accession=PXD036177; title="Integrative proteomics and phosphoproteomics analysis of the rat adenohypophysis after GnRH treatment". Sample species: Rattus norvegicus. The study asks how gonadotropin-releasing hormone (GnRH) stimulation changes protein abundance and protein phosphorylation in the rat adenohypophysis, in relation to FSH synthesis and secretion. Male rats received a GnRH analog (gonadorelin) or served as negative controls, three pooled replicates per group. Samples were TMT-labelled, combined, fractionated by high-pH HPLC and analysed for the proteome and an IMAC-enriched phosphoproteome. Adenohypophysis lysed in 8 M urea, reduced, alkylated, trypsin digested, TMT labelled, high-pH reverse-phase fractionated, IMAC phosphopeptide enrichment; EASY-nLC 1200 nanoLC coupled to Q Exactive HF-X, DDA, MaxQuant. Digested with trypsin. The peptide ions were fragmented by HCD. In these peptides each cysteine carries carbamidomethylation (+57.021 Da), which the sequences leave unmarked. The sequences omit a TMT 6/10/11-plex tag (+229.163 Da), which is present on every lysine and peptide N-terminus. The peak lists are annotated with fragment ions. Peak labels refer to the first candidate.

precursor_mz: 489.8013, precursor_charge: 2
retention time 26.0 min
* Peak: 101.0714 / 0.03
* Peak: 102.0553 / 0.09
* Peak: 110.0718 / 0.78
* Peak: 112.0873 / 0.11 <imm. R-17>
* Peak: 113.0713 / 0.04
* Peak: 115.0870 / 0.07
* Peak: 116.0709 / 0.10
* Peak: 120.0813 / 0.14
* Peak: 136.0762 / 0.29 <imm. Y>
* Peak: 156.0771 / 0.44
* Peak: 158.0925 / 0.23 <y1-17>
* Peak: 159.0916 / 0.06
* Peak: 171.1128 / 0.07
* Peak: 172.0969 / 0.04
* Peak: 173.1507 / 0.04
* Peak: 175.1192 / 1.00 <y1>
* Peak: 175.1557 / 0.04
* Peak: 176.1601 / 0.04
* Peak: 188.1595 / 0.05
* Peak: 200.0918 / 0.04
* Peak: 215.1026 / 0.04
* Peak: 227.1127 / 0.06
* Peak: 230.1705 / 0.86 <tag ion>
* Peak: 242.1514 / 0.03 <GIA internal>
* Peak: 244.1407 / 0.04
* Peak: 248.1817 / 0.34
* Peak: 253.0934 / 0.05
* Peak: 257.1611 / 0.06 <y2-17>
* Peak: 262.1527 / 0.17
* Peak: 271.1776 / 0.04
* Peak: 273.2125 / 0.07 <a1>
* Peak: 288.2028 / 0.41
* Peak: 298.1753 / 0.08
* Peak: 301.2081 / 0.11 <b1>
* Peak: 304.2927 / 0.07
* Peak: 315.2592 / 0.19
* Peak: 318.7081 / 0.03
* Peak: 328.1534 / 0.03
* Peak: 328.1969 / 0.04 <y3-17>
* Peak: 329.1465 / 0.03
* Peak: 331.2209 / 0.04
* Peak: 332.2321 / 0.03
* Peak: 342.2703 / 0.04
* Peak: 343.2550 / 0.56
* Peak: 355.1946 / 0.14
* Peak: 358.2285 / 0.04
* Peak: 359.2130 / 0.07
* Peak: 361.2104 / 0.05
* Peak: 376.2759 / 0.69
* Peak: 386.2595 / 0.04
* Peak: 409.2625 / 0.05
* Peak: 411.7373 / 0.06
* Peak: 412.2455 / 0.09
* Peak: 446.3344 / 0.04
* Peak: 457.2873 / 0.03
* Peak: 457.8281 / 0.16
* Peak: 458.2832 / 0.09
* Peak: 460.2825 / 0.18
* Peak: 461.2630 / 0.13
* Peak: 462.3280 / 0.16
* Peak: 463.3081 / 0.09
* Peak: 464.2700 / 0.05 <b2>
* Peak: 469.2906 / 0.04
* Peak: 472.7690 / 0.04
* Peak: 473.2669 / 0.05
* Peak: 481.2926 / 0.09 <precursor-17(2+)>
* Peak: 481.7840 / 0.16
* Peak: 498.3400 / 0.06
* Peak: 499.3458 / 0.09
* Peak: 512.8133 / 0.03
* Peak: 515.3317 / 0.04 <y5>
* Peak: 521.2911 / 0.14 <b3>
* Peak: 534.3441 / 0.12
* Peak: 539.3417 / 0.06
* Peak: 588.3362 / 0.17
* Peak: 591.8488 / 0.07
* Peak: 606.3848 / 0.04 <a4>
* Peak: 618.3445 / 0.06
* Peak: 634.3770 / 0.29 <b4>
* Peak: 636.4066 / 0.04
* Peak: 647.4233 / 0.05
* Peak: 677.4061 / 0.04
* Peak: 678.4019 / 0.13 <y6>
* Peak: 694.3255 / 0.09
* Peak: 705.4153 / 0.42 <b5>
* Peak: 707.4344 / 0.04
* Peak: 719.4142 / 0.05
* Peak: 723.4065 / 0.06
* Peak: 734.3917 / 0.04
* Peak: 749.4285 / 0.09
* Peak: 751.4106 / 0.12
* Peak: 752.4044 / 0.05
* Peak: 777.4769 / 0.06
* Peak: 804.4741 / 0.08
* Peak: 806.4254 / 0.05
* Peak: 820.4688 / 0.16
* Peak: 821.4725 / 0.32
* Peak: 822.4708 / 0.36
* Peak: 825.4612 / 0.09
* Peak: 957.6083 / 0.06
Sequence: AYGIAVR
Est. probability: 95%
Alternatives: none
Precursor mass error: +2.0 ppm
Intensity explained: 30%
Backbone bonds with an ion: 6 of 6
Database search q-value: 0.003
Protein: F-box protein 10 (Fbxo10, A0ABK0LMG6)
Residues: 875-881
Organism: Rattus norvegicus
Observed mass: 977.588 Da
Residues the ladder does not order: none